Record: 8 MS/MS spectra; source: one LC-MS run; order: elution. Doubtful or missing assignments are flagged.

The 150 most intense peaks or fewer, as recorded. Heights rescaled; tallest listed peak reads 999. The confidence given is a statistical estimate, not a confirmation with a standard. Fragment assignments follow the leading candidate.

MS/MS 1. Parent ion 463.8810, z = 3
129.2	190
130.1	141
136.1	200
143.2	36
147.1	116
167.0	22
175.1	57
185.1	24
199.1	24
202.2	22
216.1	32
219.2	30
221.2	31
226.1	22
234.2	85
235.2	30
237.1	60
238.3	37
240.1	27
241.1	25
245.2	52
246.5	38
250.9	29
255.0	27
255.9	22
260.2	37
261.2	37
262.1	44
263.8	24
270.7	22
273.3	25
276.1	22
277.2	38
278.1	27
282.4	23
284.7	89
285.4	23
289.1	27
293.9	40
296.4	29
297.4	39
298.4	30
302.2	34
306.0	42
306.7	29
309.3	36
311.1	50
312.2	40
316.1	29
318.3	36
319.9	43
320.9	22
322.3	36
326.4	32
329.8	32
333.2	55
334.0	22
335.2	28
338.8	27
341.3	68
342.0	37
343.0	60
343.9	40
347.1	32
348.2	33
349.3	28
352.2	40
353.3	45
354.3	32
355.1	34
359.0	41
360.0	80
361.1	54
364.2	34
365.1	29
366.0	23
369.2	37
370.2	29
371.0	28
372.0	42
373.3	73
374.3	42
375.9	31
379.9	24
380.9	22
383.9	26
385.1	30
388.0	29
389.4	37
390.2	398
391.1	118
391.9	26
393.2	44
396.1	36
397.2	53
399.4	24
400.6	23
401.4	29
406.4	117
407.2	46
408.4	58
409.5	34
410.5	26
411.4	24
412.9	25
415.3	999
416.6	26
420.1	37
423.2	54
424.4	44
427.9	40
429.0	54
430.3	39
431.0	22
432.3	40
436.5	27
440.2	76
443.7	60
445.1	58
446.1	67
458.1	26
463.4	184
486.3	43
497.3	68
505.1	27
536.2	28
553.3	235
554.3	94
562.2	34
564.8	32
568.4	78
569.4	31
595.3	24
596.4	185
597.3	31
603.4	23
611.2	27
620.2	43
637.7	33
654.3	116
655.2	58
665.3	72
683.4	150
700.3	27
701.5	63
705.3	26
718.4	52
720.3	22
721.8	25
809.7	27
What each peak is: y1 +R = 175.1 | y2 +S = 262.1 | y3 +A = 333.2 | y4 +G = 390.2 | y5 +Y = 553.3 | y6 +T = 654.3 | b2(2+) +KQ = 129.2 | Imm-Y = 136.1 | y4+i = 391.1 | y5+i = 554.3 | y6+i = 655.2
Best match: KQNS(+79.97)PTTYGASR
Estimated probability: 85%
Could also be: KQNSPT(+79.97)TYGASR - 10%
The fragments leave the site open.
PTMs: phosphorylation on S4

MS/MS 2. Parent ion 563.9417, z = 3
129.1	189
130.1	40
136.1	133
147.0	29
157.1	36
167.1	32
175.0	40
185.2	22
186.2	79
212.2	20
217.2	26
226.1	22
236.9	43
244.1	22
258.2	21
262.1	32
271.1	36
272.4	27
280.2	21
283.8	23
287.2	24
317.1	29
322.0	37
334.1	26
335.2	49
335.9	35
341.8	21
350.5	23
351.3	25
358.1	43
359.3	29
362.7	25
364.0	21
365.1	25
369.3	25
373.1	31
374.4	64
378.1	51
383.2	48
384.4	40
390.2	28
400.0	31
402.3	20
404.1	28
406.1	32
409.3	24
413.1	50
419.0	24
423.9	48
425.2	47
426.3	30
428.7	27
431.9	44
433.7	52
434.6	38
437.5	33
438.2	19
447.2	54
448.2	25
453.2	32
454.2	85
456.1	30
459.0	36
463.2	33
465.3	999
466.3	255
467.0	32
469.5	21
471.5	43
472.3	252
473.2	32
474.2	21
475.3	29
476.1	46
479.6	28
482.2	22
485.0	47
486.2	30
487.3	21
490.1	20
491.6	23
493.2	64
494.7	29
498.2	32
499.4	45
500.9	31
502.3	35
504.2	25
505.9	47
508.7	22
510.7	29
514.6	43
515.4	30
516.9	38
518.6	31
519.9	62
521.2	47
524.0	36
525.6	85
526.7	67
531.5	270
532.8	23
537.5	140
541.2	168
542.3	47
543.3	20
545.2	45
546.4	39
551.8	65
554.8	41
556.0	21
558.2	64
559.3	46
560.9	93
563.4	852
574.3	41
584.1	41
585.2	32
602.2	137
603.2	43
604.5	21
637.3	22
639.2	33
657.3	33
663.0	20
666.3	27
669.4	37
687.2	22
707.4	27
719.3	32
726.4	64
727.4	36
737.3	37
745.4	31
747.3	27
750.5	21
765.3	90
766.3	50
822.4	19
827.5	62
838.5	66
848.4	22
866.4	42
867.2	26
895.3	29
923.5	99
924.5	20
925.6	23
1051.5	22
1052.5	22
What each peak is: y4 = 472.3 | b6 = 602.2 | b7 +Y = 765.3 | b8 +T = 866.4 | b9 +G = 923.5 | b10 +K = 1051.5 | y5-H3PO4 = 541.2 | y6-H3PO4 = 669.4 | b11-H3PO4(2+) = 560.9 | a1 = 129.1 | y4-H2O or y8-H2O(2+) = 454.2 | p-H3PO4(3+) = 531.5 | Imm-Y = 136.1 | y4+i = 473.2 | y5-H3PO4+i = 542.3 | b6+i = 603.2 | b7+i = 766.3 | b8+i = 867.2 | b9+i = 924.5
Best match: RPSSSSYTGKS(+79.97)PLSR
Estimated probability: 99%
PTMs: phosphorylation on S11

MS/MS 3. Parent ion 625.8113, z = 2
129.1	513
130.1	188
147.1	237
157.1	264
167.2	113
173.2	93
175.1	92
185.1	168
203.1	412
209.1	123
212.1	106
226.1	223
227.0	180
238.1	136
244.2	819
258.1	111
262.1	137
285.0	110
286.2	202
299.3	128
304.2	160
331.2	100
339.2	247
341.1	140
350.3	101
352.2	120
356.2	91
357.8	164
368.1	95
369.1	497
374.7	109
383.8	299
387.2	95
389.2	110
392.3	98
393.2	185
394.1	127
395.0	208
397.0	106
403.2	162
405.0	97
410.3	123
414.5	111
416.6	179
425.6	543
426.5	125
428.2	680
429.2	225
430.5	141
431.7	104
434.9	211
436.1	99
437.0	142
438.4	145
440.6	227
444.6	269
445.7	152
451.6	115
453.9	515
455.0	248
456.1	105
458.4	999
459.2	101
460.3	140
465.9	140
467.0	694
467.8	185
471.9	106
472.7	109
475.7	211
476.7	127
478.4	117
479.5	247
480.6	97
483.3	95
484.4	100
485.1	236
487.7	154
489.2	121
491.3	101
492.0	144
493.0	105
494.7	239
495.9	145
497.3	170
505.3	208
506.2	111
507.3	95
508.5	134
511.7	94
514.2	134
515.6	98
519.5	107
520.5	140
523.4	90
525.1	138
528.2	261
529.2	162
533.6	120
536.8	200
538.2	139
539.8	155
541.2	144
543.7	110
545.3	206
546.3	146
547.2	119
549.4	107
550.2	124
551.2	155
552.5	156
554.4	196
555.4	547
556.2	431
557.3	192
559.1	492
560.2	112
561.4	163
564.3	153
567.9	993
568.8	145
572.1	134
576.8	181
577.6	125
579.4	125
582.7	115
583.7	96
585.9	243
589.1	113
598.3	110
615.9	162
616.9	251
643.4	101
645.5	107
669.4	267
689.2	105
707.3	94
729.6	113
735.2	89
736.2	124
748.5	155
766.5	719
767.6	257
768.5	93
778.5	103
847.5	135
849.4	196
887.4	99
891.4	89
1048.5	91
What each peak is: y1 +K = 147.1 | y2 +P = 244.2 | y3 +S = 331.2 | y4 +P = 428.2 | y6 +IK = 669.4 | y7 +P = 766.5 | y9 +TT(+79.97) = 1048.5 | b2 +SD = 203.1 | b3 +T = 304.2 | b4 +T(+79.97) = 485.1 | y1-H2O = 129.1 | b4-H3PO4 = 387.2 | a2 = 175.1 | p-H2O(2+) = 616.9 | y4+i = 429.2 | y7+i = 767.6
Best match: SDTT(+79.97)PIKPSPK
Estimated probability: 98%
PTMs: phosphorylation on T4

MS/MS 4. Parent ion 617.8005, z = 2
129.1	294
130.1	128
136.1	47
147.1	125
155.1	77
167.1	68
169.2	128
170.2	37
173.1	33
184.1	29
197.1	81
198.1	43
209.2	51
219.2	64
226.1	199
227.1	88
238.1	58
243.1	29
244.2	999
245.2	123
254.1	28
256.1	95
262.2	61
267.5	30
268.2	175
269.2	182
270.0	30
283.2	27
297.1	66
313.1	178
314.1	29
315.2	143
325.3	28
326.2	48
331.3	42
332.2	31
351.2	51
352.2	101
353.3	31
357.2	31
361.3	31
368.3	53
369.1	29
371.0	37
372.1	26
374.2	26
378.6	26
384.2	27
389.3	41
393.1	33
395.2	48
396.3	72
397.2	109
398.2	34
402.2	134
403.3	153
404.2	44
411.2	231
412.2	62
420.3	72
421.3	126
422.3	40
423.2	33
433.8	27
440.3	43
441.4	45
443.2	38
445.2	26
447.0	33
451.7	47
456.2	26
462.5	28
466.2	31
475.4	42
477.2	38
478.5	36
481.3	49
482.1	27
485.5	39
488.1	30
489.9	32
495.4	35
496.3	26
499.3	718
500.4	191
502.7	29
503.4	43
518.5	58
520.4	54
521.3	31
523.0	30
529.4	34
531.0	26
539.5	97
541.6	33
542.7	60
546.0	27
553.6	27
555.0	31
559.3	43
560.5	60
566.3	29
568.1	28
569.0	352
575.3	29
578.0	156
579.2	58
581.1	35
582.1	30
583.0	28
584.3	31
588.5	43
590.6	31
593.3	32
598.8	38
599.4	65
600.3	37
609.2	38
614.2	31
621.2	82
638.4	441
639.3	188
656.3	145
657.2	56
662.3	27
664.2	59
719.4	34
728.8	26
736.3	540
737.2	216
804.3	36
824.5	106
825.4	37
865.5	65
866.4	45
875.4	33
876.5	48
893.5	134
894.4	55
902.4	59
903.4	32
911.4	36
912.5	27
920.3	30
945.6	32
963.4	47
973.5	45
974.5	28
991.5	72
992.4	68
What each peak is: y1 +K = 147.1 | y2 +P = 244.2 | y3 +A = 315.2 | y4 +S = 402.2 | y5 +P = 499.3 | y8 +PLD = 824.5 | y9 +S = 911.4 | b3 +S(+79.97)RS = 411.2 | b5 +PL = 621.2 | b6 +D = 736.3 | b8 +PS = 920.3 | b9 +A = 991.5 | y1-H2O = 129.1 | y4-H2O = 384.2 | y5-H2O = 481.3 | b3-H3PO4 = 313.1 | b3-H2O = 393.1 | b6-H3PO4 = 638.4 | b8-H2O = 902.4 | b2-H3PO4 or y2-H2O = 226.1 | b9-H3PO4 or y9-H2O = 893.5 | p-H3PO4(2+) = 569.0 | b3+i = 412.2 | y5+i = 500.4 | b6-H3PO4+i = 639.3 | b6+i = 737.2 | y8+i = 825.4 | y9+i = 912.5
Best match: S(+79.97)RSPLDPSAPK
Estimated probability: 95%
PTMs: phosphorylation on S1

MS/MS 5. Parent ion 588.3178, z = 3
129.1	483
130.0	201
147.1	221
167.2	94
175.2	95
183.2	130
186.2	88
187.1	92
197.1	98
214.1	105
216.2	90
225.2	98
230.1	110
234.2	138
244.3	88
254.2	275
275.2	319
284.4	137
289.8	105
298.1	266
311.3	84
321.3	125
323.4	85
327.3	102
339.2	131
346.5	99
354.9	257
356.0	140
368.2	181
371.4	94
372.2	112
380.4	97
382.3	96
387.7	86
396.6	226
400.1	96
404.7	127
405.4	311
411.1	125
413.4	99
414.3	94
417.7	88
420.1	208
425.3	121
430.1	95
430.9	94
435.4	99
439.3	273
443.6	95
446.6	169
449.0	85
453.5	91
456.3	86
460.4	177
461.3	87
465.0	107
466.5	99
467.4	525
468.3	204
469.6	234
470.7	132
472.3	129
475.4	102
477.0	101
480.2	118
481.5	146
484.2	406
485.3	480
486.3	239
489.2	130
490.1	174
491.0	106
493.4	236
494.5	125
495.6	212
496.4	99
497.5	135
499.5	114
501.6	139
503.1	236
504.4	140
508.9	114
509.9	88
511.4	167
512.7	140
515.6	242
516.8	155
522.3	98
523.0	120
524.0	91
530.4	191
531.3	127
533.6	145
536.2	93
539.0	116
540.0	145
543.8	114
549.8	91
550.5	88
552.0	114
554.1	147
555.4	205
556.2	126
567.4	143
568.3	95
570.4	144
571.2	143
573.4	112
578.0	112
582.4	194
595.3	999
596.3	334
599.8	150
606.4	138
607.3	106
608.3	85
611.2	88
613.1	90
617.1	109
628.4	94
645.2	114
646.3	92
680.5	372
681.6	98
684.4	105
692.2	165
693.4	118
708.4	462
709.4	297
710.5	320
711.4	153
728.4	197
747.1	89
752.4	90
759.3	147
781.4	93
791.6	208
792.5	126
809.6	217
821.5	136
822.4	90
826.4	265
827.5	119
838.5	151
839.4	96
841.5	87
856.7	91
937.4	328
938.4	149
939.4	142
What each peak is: y1 +K = 147.1 | y2 +K = 275.2 | y4 +PI = 485.3 | y7 +SSS(+79.97) = 826.4 | b2 +RP = 254.2 | b3 +N = 368.2 | b5 +VQ = 595.3 | b6 +L = 708.4 | b7(2+) +T = 405.4 | b8 +Q = 937.4 | b9(2+) +S = 512.7 | a1 or y1-H2O = 129.1 | y4-H2O or b4 = 467.4 | b5+i = 596.3 | y7+i = 827.5 | b8+i = 938.4
Best match: RPNVQLTQSSS(+79.97)PIKK
Estimated probability: 90%
Could also be: RPNVQLTQSS(+79.97)SPIKK - 10%
The fragments leave the site open.
PTMs: phosphorylation on S11

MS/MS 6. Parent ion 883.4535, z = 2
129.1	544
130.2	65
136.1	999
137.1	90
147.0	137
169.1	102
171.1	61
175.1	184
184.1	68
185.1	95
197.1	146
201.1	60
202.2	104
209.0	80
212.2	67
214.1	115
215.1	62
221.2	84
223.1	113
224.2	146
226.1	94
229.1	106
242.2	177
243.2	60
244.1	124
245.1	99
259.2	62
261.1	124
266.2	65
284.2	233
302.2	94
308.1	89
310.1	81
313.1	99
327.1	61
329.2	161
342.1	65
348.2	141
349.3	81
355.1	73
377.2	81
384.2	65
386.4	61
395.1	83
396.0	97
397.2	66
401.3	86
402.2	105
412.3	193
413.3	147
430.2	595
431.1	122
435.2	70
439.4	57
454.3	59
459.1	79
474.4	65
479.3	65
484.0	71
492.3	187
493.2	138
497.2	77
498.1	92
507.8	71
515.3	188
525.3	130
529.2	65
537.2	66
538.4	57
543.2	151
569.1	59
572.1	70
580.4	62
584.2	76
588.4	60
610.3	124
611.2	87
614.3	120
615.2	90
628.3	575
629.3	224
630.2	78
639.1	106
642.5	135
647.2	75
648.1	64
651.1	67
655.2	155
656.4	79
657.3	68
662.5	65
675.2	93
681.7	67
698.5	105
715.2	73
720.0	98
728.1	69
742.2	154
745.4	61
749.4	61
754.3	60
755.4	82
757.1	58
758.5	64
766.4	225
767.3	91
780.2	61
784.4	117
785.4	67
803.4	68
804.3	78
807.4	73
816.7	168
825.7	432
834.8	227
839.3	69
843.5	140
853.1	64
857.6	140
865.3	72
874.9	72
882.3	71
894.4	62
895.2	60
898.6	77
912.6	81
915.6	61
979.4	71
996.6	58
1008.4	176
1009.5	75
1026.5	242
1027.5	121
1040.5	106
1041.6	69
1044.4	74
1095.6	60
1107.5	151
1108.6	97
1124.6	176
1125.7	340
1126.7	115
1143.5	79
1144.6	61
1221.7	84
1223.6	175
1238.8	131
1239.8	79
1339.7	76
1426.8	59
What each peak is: y1 +R = 175.1 | y6 = 628.3 | y10 = 1124.6 | y11 +V = 1223.6 | b2 +KL = 242.2 | b3 +S = 329.2 | b5 +TI = 543.2 | b6 +V = 642.5 | y2-H2O = 244.1 | y6-H2O = 610.3 | y8-H3PO4 = 784.4 | y8-NH3 = 865.3 | y10-H3PO4 = 1026.5 | y11-H3PO4 = 1125.7 | y13-H3PO4 = 1339.7 | y14-H3PO4 = 1426.8 | b2-H2O = 224.2 | b5-H2O = 525.3 | b10-H3PO4 = 1040.5 | a2 = 214.1 | a4 = 402.2 | a5 = 515.3 | a6 = 614.3 | y4 or b4 = 430.2 | y12-H3PO4 or b12-H3PO4 = 1238.8 | y6+i = 629.3 | y8-H3PO4+i = 785.4 | y10-H3PO4+i = 1027.5 | b10-H3PO4+i = 1041.6 | y11-H3PO4+i = 1126.7
Best match: KLSTIVNQSS(+79.97)PTPASR
Estimated probability: 70%
Could also be: KLSTIVNQS(+79.97)SPTPASR - 25%
The fragments leave the site open.

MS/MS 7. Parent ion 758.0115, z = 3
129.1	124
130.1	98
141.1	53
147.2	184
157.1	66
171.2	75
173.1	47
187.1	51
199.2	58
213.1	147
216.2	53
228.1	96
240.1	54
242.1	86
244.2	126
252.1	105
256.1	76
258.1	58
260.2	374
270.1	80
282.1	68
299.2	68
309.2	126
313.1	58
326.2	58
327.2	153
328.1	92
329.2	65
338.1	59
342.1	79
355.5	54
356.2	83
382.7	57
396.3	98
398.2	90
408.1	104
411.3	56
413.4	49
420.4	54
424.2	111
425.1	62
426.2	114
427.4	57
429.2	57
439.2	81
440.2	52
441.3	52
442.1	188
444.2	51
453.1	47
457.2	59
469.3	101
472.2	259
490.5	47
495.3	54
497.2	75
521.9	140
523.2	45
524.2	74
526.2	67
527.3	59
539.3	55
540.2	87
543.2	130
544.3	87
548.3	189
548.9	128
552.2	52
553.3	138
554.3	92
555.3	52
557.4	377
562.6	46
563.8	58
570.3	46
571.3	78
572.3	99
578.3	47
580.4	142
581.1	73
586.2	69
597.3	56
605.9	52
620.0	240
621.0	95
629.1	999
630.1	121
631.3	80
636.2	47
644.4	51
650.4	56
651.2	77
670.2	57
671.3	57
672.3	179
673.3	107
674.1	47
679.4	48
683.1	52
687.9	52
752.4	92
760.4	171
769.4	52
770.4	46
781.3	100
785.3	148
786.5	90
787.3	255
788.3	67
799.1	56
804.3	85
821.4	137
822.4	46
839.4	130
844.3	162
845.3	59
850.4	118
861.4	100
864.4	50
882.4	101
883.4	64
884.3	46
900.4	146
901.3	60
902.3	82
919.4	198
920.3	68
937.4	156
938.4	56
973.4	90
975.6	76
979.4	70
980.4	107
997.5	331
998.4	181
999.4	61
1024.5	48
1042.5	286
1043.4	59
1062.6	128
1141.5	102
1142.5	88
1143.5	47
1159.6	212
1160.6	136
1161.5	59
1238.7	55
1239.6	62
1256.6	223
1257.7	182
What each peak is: y1 +K = 147.2 | y2 +I = 260.2 | y4 +PD = 472.2 | y7 +SSN = 760.4 | y8 +T = 861.4 | y10 +SN = 1062.6 | y11 +P = 1159.6 | y11(2+) = 580.4 | y12 +P = 1256.6 | y12(2+) = 629.1 | y13(2+) +T = 679.4 | b3 +S(+79.97)ST = 356.2 | b6 +SVQ = 670.2 | b8 +SS = 844.3 | b11(2+) +ATP = 557.4 | y1-H2O = 129.1 | b2-H3PO4 = 157.1 | b3-H3PO4 = 258.1 | b3-H2O = 338.1 | b5-H3PO4 = 444.2 | b5-H2O = 524.2 | b6-H3PO4 = 572.3 | b11-H2O(2+) = 548.3 | b19-H3PO4(2+) = 900.4 | b8+i = 845.3 | y11+i = 1160.6 | y12+i = 1257.7
Best match: S(+79.97)STSVQSSATPPSNTSSNPDIK
Estimated probability: 40%
Could also be: SS(+79.97)TSVQSSATPPSNTSSNPDIK - 35%; SSTS(+79.97)VQSSATPPSNTSSNPDIK - 15%; SST(+79.97)SVQSSATPPSNTSSNPDIK - 5%
The fragments leave the site open.

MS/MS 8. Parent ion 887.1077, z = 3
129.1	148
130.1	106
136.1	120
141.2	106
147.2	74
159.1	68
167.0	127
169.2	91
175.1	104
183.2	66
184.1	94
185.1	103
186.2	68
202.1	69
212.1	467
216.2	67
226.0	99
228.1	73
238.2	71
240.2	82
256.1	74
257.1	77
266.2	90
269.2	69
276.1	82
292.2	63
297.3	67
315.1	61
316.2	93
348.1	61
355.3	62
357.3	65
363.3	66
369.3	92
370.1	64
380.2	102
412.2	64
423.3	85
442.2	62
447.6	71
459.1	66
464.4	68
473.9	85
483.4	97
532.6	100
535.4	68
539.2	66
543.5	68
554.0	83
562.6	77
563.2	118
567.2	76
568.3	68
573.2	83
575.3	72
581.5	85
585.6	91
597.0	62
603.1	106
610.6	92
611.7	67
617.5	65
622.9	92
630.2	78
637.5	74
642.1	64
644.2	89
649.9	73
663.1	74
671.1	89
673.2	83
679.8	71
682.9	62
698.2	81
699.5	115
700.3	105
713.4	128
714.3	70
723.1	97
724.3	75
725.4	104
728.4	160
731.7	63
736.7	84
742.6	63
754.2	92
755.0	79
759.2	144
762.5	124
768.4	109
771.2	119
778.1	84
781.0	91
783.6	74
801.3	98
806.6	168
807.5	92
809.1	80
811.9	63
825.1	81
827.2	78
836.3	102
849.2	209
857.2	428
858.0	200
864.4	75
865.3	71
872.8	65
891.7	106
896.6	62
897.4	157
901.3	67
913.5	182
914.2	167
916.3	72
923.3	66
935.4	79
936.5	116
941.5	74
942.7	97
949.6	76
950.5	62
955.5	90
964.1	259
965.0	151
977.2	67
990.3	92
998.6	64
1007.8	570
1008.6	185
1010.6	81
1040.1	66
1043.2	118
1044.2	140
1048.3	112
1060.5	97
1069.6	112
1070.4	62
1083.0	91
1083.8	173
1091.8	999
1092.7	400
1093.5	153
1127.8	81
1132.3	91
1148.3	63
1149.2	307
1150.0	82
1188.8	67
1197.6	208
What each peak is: y1 +R = 175.1 | y2 +T = 276.1 | y7 = 713.4 | y9 +PS = 897.4 | y15(2+) = 771.2 | y16(2+) +A = 806.6 | y17(2+) +T = 857.2 | y18(2+) +L = 913.5 | y19(2+) +T = 964.1 | y20(2+) +S = 1007.8 | y21(2+) +A = 1043.2 | y22(2+) +P = 1091.8 | b5 = 575.3 | b15(2+) = 768.4 | b2-H3PO4 = 169.2 | b3-H3PO4 = 266.2 | b4-H3PO4 = 380.2 | y7+i = 714.3
Best match: S(+79.97)VPNPASTLTASQSNARPSPPTAATR
Estimated probability: 98%
PTMs: phosphorylation on S1

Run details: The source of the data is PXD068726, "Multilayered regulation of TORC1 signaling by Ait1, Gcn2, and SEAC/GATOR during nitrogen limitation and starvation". The sample was prepared from Saccharomyces cerevisiae. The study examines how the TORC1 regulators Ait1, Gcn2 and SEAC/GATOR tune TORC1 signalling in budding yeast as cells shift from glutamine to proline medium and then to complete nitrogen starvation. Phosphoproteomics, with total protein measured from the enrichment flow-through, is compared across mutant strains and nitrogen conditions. Cleaved with trypsin. Spectrometer: Orbitrap Fusion Lumos. Fragment tolerance: 0.5 m/z.